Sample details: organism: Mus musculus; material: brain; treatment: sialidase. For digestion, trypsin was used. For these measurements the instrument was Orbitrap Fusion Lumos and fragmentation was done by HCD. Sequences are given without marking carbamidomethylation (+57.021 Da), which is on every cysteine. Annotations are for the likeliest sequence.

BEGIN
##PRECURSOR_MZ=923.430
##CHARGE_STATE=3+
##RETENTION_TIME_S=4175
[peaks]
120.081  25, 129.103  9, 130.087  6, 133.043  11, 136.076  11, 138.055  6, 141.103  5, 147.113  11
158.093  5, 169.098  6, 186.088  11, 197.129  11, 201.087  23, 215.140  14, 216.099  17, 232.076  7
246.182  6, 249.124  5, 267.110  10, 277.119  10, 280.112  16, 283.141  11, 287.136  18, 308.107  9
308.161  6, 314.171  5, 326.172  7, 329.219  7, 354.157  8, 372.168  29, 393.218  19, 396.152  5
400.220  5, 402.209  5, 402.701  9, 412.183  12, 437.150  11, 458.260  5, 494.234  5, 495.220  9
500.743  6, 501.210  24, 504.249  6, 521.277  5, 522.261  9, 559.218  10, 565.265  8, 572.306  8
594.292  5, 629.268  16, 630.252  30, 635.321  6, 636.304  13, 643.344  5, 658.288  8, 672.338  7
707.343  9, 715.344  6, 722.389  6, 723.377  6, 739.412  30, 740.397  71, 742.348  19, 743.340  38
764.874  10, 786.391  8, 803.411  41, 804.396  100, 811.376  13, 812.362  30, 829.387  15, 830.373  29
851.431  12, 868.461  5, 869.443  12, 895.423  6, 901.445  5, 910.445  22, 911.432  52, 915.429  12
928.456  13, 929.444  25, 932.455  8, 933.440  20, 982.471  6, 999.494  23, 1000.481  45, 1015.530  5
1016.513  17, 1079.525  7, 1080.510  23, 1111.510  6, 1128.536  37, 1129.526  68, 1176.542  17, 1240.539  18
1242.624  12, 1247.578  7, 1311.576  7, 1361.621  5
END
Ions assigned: immonium F (120.081), y1-H2O (129.103), y1-NH3 (130.087), immonium C(cam) (133.043), immonium Y (136.076), internal PA-CO (141.103), y1 (147.113), internal NA-CO (158.093), internal PA (169.098), internal NA (186.088), internal IT-H2O (197.129), internal AE (201.087), internal IT (215.140), internal TN (216.099), internal AC (232.076), y2 (246.182), internal FE-CO (249.124), internal HE (267.110), internal FE (277.119), internal CF-CO (280.112), internal PAN (283.141), internal TNA (287.136), internal CF (308.107), internal AEI (314.171), y3-CH4SO (329.219), b3-H2O (354.157), b3 (372.168), y3 (393.218), internal HEQ[Deamidated] (396.152), internal ITNA (400.220), y7^2 (402.701), internal EPAN (412.183), internal CFE (437.150), y4-CH4SO (458.260), b9^2 (500.743), b4 (501.210), y4-H2O (504.249), y4 (522.261), internal YHEQ[Deamidated] (559.218), b10^2 (565.265), y5-CH4SO (572.306), b5 (630.252), y5 (636.304), y6-CH4SO (643.344), internal PANQ[Deamidated]M[Oxidation]V (658.288), b12^2 (672.338), y6 (707.343), a6 (715.344), y7-CH4SO (740.397), b6 (743.340), b14^2 (764.874), y7 (804.396), y14-H2O^2 (811.376), b7-H2O (812.362), b7 (830.373), y8-CH4SO (869.443), a8 (901.445), b8-H2O (911.432), y8-H2O (915.429), b8 (929.444), y8 (933.440), b9-H2O (982.471), b9 (1000.481), y9-CH4SO (1016.513), y9 (1080.510), b10-H2O (1111.510), b10 (1129.526), y10-CH4SO (1176.542), y10 (1240.539), y11-CH4SO (1247.578), y11 (1311.576), y12-CH4SO (1361.621)
Best hit: AYHEQ[Deamidated]LSVAEITNACFEPANQ[Deamidated]M[Oxidation]VK
Estimated probability: 55%
Runners-up: AYHEQ[Deamidated]LSVAEITNACFEPAN[Deamidated]QM[Oxidation]VK (prob. 35%)
Precursor neutral mass: 2767.268 Da